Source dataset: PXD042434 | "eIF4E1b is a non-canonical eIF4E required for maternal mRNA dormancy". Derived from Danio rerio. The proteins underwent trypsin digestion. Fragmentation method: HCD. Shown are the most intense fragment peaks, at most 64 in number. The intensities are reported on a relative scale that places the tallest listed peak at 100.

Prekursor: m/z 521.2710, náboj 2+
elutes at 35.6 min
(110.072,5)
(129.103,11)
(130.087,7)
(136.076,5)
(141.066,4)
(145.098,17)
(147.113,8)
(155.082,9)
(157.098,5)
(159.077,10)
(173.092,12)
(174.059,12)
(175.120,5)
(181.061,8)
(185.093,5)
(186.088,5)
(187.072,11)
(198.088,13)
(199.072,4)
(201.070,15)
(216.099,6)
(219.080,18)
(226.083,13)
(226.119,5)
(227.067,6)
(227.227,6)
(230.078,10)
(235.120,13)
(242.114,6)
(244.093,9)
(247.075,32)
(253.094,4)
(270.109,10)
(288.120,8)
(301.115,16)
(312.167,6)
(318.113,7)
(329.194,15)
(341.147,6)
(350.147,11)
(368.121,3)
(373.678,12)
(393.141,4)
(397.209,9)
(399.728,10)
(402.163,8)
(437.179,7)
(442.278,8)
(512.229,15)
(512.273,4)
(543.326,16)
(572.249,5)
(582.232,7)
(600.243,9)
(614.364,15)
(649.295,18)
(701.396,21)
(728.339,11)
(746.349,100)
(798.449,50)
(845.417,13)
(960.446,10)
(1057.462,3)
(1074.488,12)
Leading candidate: QDPSATLPGR (99%)
Mods: none; Monoisotopic mass: 1040.5251 Da; Backbone bonds with an ion: 7 of 9; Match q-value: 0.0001; From protein: Spectrin beta chain (sptbn2, A0AB32TRJ9); Species: Danio rerio
Assignments:
y1	175.120
a2	216.099
b2-H2O	226.083
b2-NH3	227.067
b2	244.093
y3-NH3	312.167
y3	329.194
b3	341.147
y8++	399.728
y4	442.278
y5	543.326
y6	614.364
y7	701.396
y8	798.449
Probably mixed in: MDATANDVPHDSYK (3+, m/z 521.90): y1 147.113, b2 247.075, b3 318.113, y3 397.209, y5 649.295, y6 746.349, y7 845.417, y8 960.446, y9 1074.488